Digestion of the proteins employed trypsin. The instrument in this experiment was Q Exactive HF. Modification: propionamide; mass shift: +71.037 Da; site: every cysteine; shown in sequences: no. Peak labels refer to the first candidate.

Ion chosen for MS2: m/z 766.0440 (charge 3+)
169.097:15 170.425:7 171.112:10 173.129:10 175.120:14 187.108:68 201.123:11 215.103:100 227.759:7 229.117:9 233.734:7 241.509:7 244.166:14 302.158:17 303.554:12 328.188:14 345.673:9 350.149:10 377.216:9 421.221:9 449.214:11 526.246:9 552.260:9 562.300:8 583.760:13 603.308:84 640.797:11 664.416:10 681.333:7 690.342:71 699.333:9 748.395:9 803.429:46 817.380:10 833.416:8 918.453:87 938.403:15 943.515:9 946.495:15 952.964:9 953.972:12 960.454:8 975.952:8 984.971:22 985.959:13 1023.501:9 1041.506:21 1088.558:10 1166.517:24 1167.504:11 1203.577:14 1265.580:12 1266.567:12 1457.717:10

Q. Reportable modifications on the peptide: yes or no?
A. The answer is yes: oxidation on M10.

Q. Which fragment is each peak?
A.
ion	m/z
y1 +R	175.120
y3 +TT	377.216
y5 +PE	603.308
y5++	302.158
y6 +S	690.342
y6++	345.673
y7 +L	803.429
y8 +D	918.453
y10 +GI	1088.558
y11 +D	1203.577
y18++	984.971
y19++ +L	1041.506
b2 +DV	215.103
b3 +L	328.188
b8	833.416
b9 +I	946.495
b12 +M(+15.99)DG	1265.580
b18++	960.454
y18-H2O++	975.952
a2	187.108
internal GI	171.112
internal LS-CO	173.129
internal LS	201.123
internal ID	229.117
internal PDHV	449.214

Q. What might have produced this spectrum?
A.
1) DVLPDHVGIM(+15.99)DGIDLSPETTR 0.99

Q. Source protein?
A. EPM2A interacting protein 1 (EPM2AIP1, A0AAA9T2N9), residues 132 to 152.

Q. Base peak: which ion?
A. m/z 215.103 is b2: the first 2 residues (DV), charge 1+.

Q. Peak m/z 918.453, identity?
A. m/z: 918.453 | Ion: y8 | Description: the last 8 residues (DLSPETTR), charge 1+